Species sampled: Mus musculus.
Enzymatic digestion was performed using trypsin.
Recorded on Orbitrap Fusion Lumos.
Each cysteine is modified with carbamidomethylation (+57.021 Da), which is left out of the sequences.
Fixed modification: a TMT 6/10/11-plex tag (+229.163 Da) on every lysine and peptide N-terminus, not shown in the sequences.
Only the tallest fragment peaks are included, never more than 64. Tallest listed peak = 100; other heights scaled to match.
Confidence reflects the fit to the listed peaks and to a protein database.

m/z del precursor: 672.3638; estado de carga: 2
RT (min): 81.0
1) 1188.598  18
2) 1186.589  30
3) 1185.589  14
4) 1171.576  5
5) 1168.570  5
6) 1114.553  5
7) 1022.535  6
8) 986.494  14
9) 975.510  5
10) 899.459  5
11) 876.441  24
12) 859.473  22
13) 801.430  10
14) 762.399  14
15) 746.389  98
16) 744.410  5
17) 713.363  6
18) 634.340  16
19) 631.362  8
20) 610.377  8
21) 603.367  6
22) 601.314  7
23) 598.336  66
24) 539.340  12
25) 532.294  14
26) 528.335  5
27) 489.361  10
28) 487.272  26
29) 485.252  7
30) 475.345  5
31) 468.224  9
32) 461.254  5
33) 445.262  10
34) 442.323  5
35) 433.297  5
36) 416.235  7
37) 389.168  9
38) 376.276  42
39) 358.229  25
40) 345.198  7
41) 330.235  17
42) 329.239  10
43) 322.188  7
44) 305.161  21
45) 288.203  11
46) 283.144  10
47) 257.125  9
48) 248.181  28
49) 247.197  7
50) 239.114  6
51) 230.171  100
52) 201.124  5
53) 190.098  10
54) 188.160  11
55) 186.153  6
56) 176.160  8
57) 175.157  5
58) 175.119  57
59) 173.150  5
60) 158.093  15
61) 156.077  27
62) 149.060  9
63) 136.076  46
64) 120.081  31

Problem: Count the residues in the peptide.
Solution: 9 residues.

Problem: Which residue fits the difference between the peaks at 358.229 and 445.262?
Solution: Spacing 87.033 -> serine (S), residue mass 87.032.

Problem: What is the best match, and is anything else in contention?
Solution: QSSVDIYFR - 0.99

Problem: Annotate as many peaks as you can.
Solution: 175.12 y1; 322.19 y2; 485.25 y3; 598.34 y4; 713.36 y5; 899.46 y7; 986.49 y8; 358.23 b1; 445.26 b2; 532.29 b3; 631.36 b4; 746.39 b5; 859.47 b6; 1022.54 b7; 158.09 y1-NH3; 305.16 y2-NH3; 468.22 y3-NH3; 330.24 a1; 603.37 a4; 389.17 int(SSVD); 120.08 immonium F; 136.08 immonium Y; 230.17 intact tag

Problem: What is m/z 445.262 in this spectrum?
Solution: Identity of m/z 445.262: b2 - the first 2 residues (QS), charge 1+.

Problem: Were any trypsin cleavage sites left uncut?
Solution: Zero missed sites.

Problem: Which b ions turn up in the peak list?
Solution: b1, b2, b3, b4, b5, b6 and b7.